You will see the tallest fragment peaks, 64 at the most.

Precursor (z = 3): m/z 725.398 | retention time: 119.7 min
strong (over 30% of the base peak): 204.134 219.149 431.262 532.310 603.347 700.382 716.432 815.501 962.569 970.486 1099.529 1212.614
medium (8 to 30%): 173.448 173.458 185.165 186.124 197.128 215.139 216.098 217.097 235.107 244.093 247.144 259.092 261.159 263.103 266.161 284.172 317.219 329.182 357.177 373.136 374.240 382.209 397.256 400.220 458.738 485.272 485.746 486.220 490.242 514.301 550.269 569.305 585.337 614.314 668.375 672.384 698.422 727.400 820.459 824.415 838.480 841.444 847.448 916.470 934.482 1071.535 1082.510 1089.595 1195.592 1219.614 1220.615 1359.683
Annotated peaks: y(2) +GK at 204.134, y(3) +L at 317.219, y(4) +G at 374.240, y(5) +G at 431.262, y(6) +T at 532.310, y(7) +A at 603.347, y(8) +L at 716.432, y(9) +V at 815.501, y(10) +F at 962.569, b(4) at 485.272, b(5) +E at 614.314, b(6) +L at 727.400, b(7) +N at 841.444, b(8) +E at 970.486, b(8)++ at 485.746, b(9) +E at 1099.529, b(9)++ at 550.269, b(10) +I at 1212.614, b(11) +F at 1359.683, y(2)-H2O at 186.124, y(6)-H2O at 514.301, y(7)-H2O at 585.337, y(8)-H2O at 698.422, b(7)-NH3 at 824.415, b(9)-NH3 at 1082.510, b(10)-NH3 at 1195.592, a(9) at 1071.535, internal-TGG at 216.098, internal-FV-CO at 219.149, internal-NE at 244.093, internal-FV at 247.144, internal-EE at 259.092, internal-IF at 261.159, internal-TGGL at 329.182, internal-INE at 357.177, internal-NEE at 373.136, internal-INEE at 486.220
Sequence: KINEELNEEIFVLATGGLGK 99%
Modified residues: none; Calculated mass: 2173.1630 Da; Intensity explained: 70%; Bond coverage: 15 of 19; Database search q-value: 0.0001; Precursor neutral mass: 2173.172 Da; Residues whose order the peaks leave open: K1-E4, G19-K20

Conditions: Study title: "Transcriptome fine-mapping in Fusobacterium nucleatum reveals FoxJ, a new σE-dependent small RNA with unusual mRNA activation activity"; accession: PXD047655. The sample analysed here came from Fusobacterium nucleatum subsp. nucleatum ATCC 23726. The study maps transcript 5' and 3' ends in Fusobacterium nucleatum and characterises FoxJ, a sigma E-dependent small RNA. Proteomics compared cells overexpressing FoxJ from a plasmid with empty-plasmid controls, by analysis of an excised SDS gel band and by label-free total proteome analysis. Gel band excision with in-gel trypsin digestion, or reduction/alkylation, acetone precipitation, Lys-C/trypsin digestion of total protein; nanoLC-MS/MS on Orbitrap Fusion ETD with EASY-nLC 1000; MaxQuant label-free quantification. Conditions of this sample: strain: ATCC 23726; material: cells; genome: NZ_CP028109.1. Proteins were cut into peptides with trypsin. The instrument in this experiment was Orbitrap Fusion; ions were fragmented by HCD.